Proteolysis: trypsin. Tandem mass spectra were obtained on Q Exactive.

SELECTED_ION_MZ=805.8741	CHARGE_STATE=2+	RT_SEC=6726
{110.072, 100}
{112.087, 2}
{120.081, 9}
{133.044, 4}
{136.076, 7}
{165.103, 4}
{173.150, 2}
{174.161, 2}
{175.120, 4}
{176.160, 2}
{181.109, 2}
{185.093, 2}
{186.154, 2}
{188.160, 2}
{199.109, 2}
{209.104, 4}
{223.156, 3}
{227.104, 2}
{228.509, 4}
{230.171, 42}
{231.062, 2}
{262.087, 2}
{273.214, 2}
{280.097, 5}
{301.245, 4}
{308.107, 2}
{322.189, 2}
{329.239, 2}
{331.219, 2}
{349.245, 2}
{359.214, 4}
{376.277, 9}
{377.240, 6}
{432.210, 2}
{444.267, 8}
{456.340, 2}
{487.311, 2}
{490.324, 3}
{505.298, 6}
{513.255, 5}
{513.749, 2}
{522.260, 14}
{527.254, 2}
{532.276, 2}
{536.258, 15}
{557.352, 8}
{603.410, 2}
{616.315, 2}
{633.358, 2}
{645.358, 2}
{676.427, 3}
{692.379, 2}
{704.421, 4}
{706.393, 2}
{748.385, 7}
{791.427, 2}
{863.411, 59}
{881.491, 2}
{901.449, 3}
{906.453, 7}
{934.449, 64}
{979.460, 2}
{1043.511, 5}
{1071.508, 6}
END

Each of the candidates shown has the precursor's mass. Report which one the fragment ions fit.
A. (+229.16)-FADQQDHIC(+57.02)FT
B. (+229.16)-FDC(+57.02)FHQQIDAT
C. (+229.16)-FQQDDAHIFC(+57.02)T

C: (+229.16)-FQQDDAHIFC(+57.02)T.

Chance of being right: 0.99
Fragment ions:
immonium H	110.072
immonium F	120.081
immonium C(cam)	133.044
int(AH-CO)	181.109
int(AH)	209.104
cleaved tag	230.171
int(DD)	231.062
y2-H2O	262.087
y2	280.097
int(FC(+57.02))	308.107
int(AHI)	322.189
a1	349.245
b1	377.240
b2	505.298
b7-H2O(2+)	527.254
b7(2+)	536.258
b3	633.358
b4	748.385
b5	863.411
a6	906.453
b6	934.449
a7	1043.511
b7	1071.508